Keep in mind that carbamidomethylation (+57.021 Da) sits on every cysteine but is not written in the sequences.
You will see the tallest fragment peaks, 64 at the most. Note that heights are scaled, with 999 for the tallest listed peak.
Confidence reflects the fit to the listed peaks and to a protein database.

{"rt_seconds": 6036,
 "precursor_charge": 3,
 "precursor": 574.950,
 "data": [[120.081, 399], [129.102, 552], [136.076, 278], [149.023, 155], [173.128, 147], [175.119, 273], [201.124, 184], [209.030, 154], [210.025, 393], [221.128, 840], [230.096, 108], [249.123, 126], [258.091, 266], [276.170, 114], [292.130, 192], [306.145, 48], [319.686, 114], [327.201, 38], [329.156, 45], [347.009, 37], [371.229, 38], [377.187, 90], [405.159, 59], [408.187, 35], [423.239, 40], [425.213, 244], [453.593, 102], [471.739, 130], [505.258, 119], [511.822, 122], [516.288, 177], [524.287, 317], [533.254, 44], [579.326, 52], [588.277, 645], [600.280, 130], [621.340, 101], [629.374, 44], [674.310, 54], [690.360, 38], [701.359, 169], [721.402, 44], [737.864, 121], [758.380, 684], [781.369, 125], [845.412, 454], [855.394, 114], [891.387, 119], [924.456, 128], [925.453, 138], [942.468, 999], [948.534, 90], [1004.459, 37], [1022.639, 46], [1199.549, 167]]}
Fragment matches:
175.119	y1 +R
425.213	y3 +YS
588.277	y4 +Y
701.359	y5 +L
758.380	y6 +G
845.412	y7 +S
942.468	y8 +P
471.739	y8^2+
1199.549	y10 +PC
600.280	y10^2+
737.864	y12^2+ +KF
249.123	b2 +TF
524.287	b4 +KF
621.340	b5 +P
781.369	b6 +C
408.187	y3-NH3
924.456	y8-H2O
1004.459	b9-H2O
221.128	a2
230.096	internal PC-CO
258.091	internal PC
276.170	internal FK
405.159	internal FPC
423.239	internal FKF
533.254	internal KFPC
120.081	F immonium
136.076	Y immonium
925.453	y8-H2O iso1
Proposed peptide: TFKFPCPSGLYYSR
Certainty: 0.99
Modified residues: only the fixed ones | Calculated monoisotopic mass: 1721.8236 Da | Explained intensity: 68% | Bonds covered: 10 of 13 | From protein: Chitin-binding type-2 domain-containing protein (C39D10.7, Q18529) | Location: 699-712 | Organism: Caenorhabditis elegans | Precursor neutral mass: 1721.828 Da | Order not fixed by the main ion series: T1-F2, K3-F4, Y12-S13

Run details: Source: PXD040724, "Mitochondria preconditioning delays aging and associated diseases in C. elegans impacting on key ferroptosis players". Species sampled: Caenorhabditis elegans. Conditions of this sample: material: whole worms; extract: tryptic digest of worm lysate. Enzymatic digestion was performed using trypsin. Data were collected on Q Exactive.